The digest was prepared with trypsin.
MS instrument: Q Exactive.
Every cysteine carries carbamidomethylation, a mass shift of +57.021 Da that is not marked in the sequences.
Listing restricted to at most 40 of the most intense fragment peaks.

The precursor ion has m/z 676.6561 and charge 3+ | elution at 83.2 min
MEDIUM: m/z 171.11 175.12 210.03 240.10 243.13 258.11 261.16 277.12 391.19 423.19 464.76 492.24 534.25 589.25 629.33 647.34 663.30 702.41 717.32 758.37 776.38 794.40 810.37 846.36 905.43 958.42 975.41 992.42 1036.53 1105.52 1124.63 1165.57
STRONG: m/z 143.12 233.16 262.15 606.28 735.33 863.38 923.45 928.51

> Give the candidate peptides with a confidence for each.
IFEKEFELEQENTESR - confident, 99%

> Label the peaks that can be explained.
175.12 y1, 233.16 a2, 240.10 int(EQ-H2O), 243.13 int(EL), 258.11 int(EQ), 261.16 b2, 262.15 y2, 277.12 int(FE), 391.19 y3, 423.19 y7-H2O++, 492.24 y4, 534.25 int(FEKE), 589.25 y5-NH3, 606.28 y5, 629.33 b5-H2O, 647.34 b5, 717.32 y6-H2O, 735.33 y6, 794.40 b6, 846.36 y7-NH3, 863.38 y7, 905.43 b7-H2O, 923.45 b7, 975.41 y8-NH3, 992.42 y8, 1036.53 b8, 1105.52 y9, 1165.57 b9

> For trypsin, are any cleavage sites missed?
No cut occurred after K4, so the count is 1.

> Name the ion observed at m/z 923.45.
m/z 923.45 = b7; the first 7 residues (IFEKEFE), charge 1+.

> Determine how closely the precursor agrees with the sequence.
The computed m/z is 676.6567; the error is therefore -0.9 ppm.